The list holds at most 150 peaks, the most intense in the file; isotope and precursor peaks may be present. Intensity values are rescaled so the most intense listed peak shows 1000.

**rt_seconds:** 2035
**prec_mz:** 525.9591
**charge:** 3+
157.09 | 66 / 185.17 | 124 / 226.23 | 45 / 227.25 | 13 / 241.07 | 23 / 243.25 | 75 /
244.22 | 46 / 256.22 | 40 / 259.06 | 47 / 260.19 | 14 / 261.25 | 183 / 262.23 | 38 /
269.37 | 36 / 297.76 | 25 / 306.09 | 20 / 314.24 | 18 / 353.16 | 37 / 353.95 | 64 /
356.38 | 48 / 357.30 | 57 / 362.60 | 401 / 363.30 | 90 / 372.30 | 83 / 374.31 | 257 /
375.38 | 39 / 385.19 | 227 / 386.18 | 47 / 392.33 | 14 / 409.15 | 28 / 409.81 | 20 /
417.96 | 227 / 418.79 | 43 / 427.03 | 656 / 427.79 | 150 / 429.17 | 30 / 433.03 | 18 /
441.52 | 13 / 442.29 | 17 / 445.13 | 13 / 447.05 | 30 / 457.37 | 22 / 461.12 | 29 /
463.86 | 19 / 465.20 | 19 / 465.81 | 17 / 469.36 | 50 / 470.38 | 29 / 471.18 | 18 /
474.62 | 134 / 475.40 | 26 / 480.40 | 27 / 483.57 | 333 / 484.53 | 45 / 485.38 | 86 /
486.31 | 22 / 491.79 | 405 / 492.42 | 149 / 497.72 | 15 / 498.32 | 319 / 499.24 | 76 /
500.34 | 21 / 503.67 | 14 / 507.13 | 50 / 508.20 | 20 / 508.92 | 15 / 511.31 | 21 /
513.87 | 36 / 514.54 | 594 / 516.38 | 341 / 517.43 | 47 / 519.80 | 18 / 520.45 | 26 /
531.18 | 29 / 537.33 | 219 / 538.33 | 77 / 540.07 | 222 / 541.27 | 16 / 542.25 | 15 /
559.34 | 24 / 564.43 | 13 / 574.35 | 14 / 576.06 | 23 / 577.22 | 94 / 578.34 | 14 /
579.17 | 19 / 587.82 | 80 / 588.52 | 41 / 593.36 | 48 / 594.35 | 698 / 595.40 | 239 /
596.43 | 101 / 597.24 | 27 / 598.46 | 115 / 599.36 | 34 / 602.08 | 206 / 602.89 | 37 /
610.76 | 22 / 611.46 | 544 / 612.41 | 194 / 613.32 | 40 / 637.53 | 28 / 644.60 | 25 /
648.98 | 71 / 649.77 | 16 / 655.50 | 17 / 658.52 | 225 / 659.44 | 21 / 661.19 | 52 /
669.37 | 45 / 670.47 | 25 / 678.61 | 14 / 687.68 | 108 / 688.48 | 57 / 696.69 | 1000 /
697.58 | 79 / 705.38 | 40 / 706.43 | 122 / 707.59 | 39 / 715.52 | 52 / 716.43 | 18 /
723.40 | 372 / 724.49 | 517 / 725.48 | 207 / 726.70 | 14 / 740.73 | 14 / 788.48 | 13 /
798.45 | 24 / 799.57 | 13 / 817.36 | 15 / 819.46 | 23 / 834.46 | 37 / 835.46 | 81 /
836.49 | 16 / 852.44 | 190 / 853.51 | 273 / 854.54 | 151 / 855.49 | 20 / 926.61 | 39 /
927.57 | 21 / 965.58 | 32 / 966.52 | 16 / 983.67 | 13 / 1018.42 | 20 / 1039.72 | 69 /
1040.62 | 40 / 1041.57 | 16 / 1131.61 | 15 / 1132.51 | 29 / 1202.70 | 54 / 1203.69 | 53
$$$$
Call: AIAEILLEEGYINK
Posterior probability: 0.99
Other candidates: none
Bond coverage: 11 of 13 | Protein: Small ribosomal subunit protein uS8 (rpsH, A0A0U2VHD9) | Residues: 35-48 | Taxon: Eubacterium limosum
Fragment matches: 185.17 b2, 256.22 b3, 261.25 y2, 362.60 b7^2 or y6^2, 374.31 y3, 375.38 y3 iso1, 385.19 b4, 386.18 b4 iso1, 427.03 y7^2, 483.57 y8^2, 491.79 b9^2, 498.32 b5, 499.24 b5 iso1, 537.33 y4, 538.33 y4 iso1, 540.07 y9^2, 587.82 y10-17^2 or y10-18^2, 594.35 y5, 595.40 y5 iso1, 602.08 b11^2, 611.46 b6, 612.41 b6 iso1, 658.52 b12^2, 696.69 y12^2, 705.38 y6-18, 723.40 y6, 724.49 b7, 725.48 b7 iso1, 835.46 b8-18 or y7-17, 852.44 y7, 853.51 b8, 854.54 b8 iso1, 965.58 y8, 966.52 y8 iso1, 1039.72 b10, 1040.62 b10 iso1, 1202.70 b11

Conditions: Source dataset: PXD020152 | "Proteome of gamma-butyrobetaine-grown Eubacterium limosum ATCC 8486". The biological source of the sample is Eubacterium limosum. Sample details: strain: ATCC 8486; genome: CP019962.1; material: cells; treatment: gamma-butyrobetaine as growth substrate; dose: 50 mM; medium: defined anaerobic low salt medium. The protein sample was treated with trypsin for digestion. Measured on Orbitrap Fusion. Fragment tolerance: 0.5 m/z.